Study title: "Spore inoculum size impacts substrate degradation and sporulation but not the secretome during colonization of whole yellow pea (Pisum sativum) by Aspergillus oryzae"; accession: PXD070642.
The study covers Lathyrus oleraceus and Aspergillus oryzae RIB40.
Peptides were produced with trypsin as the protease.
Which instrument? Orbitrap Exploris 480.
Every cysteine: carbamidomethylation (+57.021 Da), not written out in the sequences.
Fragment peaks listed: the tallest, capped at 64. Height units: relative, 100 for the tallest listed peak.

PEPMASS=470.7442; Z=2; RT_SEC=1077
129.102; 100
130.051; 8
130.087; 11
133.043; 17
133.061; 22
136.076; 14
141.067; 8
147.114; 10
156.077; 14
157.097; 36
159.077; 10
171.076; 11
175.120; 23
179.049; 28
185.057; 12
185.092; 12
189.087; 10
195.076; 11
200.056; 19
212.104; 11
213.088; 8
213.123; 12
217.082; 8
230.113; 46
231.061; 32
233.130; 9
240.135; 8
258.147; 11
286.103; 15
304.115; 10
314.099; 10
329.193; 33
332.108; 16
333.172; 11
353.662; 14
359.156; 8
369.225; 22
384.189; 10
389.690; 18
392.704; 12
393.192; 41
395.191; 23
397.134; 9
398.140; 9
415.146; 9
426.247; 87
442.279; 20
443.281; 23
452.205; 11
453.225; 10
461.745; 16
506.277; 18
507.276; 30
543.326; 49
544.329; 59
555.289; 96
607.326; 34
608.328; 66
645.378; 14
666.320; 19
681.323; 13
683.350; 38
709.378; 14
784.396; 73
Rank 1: GVTQEGPPR
Confidence: secure, 99%
Molecular formula: C39H65N13O14 | Error: -3.8 ppm | Bond coverage: 6 of 8 | Protein match: Probable alpha-fucosidase A (afcA, Q2USL3) | Protein's organism: Aspergillus oryzae | Precursor neutral mass: 939.474 Da | Order not fixed by the main ion series: G1-V2
Identified fragments: a2 at 129.102, b2 at 157.097, y1 at 175.120, b3-H2O at 240.135, b3 at 258.147, y6-H2O++ at 333.172, int TQE at 359.156, y3 at 369.225, y7-NH3++ at 384.189, y7++ at 392.704, y4 at 426.247, precursor-H2O++ at 461.745, y5 at 555.289, y6-NH3 at 666.320, y6 at 683.350, y7 at 784.396
Probably co-isolated: DDTTIAM[Oxidation]R, 2+, precursor 469.72. Ions: b2 at 231.061, b3 at 332.108, y3 at 393.192, y4 at 506.277, y5 at 607.326